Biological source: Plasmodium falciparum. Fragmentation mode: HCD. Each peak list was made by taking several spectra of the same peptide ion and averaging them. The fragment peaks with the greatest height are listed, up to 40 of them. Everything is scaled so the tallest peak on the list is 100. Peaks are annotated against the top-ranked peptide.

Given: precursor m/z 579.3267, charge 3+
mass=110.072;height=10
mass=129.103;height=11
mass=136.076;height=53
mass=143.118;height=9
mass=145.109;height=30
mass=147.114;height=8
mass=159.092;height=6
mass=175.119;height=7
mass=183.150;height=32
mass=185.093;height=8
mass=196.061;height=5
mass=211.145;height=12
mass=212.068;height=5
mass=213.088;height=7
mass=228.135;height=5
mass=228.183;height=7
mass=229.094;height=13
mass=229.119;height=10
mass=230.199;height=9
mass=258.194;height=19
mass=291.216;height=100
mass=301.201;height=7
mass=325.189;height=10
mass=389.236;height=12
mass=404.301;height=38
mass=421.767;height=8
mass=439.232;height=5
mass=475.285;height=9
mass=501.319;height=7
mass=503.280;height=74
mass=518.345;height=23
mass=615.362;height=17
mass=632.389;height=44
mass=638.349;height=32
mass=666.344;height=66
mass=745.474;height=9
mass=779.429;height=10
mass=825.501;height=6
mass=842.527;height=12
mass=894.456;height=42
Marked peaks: y1 (291.216), b3 (503.280), b4 (666.344), immonium Y (136.076), y4 (632.389), b6 (894.456), y2 (404.301), a4 (638.349), int. PL-CO (183.150), intact tag (145.109), y3 (518.345), b1 (258.194), y4-NH3 (615.362), int. NN (229.094), y6 (842.527), int. PL (211.145), b2 (389.236), int. PLN (325.189), int. ID (229.119), b5 (779.429), a1 (230.199), y5 (745.474), a3 (475.285), int. DP-CO (185.093), y6^2 (421.767), int. DP (213.088), y3-NH3 (501.319), y6-NH3 (825.501), int. PLNN (439.232), int. LN (228.135)
Hits:
#1 [iTRAQ4plex]-LMNYIDPLNNIK[iTRAQ4plex] - 0.99
Mods: an iTRAQ 4-plex tag on the N-terminus and an iTRAQ 4-plex tag on K12
Molecular formula: C73[13C]6H130N18[15N]2O21S
Order taken from the database: none